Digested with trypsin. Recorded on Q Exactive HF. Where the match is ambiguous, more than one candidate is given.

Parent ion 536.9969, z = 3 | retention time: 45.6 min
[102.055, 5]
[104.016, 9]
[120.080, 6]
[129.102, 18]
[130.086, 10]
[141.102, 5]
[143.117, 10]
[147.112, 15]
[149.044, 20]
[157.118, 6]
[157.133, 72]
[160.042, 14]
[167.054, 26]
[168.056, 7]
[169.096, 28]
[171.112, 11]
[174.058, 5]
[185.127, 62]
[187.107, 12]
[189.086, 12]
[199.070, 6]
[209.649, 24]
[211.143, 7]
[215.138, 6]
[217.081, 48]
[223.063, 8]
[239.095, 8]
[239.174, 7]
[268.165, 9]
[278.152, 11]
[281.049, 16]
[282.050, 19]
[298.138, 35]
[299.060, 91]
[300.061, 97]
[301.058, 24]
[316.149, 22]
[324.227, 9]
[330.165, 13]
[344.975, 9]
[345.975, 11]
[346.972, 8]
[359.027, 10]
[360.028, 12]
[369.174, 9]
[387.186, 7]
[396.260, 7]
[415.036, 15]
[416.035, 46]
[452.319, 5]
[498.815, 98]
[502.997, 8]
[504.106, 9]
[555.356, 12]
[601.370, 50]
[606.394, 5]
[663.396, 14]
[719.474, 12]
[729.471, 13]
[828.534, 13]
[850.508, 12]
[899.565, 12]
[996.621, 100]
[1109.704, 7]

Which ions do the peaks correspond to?
| m/z | ion |
|---|---|
| 147.112 | y1 |
| 278.152 | y2 |
| 601.370 | y5 |
| 729.471 | y6 |
| 828.534 | y7 |
| 899.565 | y8 |
| 996.621 | y9 |
| 498.815 | y9^2 |
| 1109.704 | y10 |
| 555.356 | y10^2 |
| 663.396 | y12^2 |
| 185.127 | b2 |
| 129.102 | y1-18 |
| 130.086 | y1-17 |
| 157.133 | a2 |
| 268.165 | int. PAV |
| 298.138 | int. VSE-18 |
| 316.149 | int. VSE |
| 324.227 | int. PLL |
| 330.165 | int. SEL |
| 387.186 | int. AVSE |
| 396.260 | int. PAVK |
| 452.319 | int. KPLL |
| 606.394 | int. PAVKPL |
| 102.055 | imm. E |

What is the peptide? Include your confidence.
LAVSELPAVKPLLMK 0.99